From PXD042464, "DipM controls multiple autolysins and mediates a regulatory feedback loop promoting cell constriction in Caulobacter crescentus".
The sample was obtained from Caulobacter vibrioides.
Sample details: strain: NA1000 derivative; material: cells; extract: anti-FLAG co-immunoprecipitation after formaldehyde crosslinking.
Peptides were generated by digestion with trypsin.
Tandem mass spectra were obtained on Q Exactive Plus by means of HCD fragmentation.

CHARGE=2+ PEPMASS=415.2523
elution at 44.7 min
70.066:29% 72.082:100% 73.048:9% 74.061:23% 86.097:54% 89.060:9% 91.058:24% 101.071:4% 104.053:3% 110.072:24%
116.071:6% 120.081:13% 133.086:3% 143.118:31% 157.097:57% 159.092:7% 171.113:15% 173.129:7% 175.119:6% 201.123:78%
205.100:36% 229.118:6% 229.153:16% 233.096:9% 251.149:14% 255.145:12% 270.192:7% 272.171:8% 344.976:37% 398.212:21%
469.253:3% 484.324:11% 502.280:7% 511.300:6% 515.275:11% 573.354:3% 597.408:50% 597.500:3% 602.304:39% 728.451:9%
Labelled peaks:
70.066 Imm-P
72.082 Imm-V
74.061 a1
86.097 Imm-L/I
104.053 Imm-M
205.100 a2
229.153 y2
233.096 b2
270.192 internal IR
484.324 y4
502.280 b4
597.408 y5
728.451 y6
Proposed peptide: TMIRVPL (0.98)
Modified residues: none
Molecular formula: C37H68N10O9S
Bonds covered: 5 of 6
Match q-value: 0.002
Neutral mass: 828.490 Da